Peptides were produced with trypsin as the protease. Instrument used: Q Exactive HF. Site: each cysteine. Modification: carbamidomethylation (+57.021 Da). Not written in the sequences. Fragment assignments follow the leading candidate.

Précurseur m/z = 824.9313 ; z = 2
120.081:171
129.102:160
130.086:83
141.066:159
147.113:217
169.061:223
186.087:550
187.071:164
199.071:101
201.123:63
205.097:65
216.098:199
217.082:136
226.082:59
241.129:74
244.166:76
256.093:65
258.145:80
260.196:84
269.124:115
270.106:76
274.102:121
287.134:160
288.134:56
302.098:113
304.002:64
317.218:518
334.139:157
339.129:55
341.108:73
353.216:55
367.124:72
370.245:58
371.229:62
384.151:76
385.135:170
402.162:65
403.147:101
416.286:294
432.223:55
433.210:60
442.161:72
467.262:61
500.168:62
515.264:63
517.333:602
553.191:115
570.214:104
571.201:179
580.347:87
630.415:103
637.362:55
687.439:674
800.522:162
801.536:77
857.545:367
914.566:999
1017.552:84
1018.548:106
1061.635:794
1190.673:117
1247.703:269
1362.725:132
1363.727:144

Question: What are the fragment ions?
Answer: 147.113: y1 +K, 260.196: y2 +L, 317.218: y3 +G, 416.286: y4 +V, 517.333: y5 +T, 630.415: y6 +I, 687.439: y7 +G, 800.522: y8 +I, 857.545: y9 +G, 914.566: y10 +G, 1061.635: y11 +F, 1190.673: y12 +E, 1247.703: y13 +G, 1362.725: y14 +D, 186.087: b2 +AN, 287.134: b3 +T, 402.162: b4 +D, 129.102: y1-H2O, 130.086: y1-NH3, 169.061: b2-NH3, 269.124: b3-H2O, 270.106: b3-NH3, 384.151: b4-H2O, 385.135: b4-NH3, 442.161: b5-NH3, 570.214: b6-H2O, 571.201: b6-NH3, 187.071: int. GE, 199.071: int. TD-H2O, 201.123: int. TV, 205.097: int. FG, 216.098: int. NT, 217.082: int. TD, 256.093: int. TDG-H2O, 258.145: int. TVG, 274.102: int. TDG, 302.098: int. DGE, 334.139: int. GEF, 371.229: int. GITV, 403.147: int. TDGE, 120.081: imm F, 1363.727: y14 isotope

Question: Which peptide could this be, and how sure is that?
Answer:
1) ANTDGEFGGIGITVGLK	confident

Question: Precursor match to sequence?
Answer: Computed m/z 824.9307, giving +0.8 ppm error.